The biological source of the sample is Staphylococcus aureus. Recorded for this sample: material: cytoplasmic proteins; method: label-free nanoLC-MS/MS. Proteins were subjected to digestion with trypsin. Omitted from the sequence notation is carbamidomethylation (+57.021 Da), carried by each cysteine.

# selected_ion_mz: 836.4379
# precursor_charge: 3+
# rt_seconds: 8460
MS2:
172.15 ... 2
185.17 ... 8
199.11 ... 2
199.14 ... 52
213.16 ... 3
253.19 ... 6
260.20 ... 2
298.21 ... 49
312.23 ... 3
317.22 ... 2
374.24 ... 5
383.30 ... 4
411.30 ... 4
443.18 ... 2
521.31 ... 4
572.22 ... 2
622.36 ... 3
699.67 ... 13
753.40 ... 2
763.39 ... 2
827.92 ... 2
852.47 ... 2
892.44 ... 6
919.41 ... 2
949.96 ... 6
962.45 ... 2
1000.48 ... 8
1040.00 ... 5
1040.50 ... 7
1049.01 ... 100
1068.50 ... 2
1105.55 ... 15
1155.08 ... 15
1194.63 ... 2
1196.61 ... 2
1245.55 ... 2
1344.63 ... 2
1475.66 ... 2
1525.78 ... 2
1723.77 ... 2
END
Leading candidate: VVVIPTDEESMIARDVMTFGGLK (confidence 0.99)
Chemical formula: C110H183N27O35S2; Theoretical neutral mass: 2506.2811 Da; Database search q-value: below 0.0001; Precursor neutral mass: 2506.292 Da
Peak assignments:
| m/z | ion |
|---|---|
| 260.20 | y2 |
| 317.22 | y3 |
| 374.24 | y4 |
| 521.31 | y5 |
| 622.36 | y6 |
| 753.40 | y7 |
| 852.47 | y8 |
| 1194.63 | y11 |
| 1525.78 | y14 |
| 763.39 | y14^2 |
| 827.92 | y15^2 |
| 892.44 | y16^2 |
| 949.96 | y17^2 |
| 1000.48 | y18^2 |
| 1049.01 | y19^2 |
| 1105.55 | y20^2 |
| 1155.08 | y21^2 |
| 199.14 | b2 |
| 298.21 | b3 |
| 411.30 | b4 |
| 1040.00 | y19-H2O^2 |
| 1040.50 | y19-NH3^2 |
| 383.30 | a4 |
| 185.17 | internal-VI-CO |
| 199.11 | internal-PT |
| 213.16 | internal-VI |
| 312.23 | internal-VVI |
| 443.18 | internal-PTDE |
| 572.22 | internal-PTDEE |